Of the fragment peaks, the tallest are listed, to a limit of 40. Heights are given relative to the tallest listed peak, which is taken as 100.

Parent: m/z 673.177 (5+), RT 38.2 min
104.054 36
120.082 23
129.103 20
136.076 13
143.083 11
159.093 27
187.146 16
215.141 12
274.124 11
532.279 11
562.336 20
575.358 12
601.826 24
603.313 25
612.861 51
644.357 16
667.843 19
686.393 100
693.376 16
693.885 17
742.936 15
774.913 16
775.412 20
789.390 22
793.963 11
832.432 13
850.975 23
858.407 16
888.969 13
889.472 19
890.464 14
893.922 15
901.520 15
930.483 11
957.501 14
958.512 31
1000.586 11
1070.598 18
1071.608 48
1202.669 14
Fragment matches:
mz,ion
120.082,immonium F
136.076,immonium Y
187.146,a_2
215.141,b_2
562.336,y_10++
612.861,y_11++
686.393,y_12++
693.376,b_13++
742.936,y_13++
774.913,b_14++
775.412,b_14++ iso1
850.975,y_15++
888.969,b_16++
889.472,b_8-NH3
930.483,b_17-H2O++
Assignment: TIPKESLHLPGPDYLDTIFTATDRPVPVIR
How sure: good
Modifications: none
Chemical formula: C154H245N39O45
Calculated mass: 3360.8082 Da
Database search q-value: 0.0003
From protein: fructose-bisphosphate aldolase (C3Y92_01955, A0A4P6HJS8)
Protein positions: 23-52
Observed mass: 3360.849 Da
Residues whose order the peaks leave open: T1-I2, P3-D13, A21-R30

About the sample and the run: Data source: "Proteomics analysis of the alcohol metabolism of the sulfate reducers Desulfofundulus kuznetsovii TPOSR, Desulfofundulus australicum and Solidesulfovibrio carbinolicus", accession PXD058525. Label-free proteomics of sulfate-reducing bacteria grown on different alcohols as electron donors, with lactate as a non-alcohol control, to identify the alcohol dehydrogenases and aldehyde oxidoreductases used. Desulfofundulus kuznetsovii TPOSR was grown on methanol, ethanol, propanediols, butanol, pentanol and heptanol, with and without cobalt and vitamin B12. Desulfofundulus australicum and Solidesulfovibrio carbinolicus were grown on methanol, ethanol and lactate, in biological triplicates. Experimental condition: material: cells; genotype: wild type; treatment: electron donor: ethanol; dose: 20 mM; medium: sulfate basal medium with cobalt and vitamin B12; time: mid-exponential phase. The proteins were cleaved with trypsin. Instrument and fragmentation method: Orbitrap Exploris 480, HCD.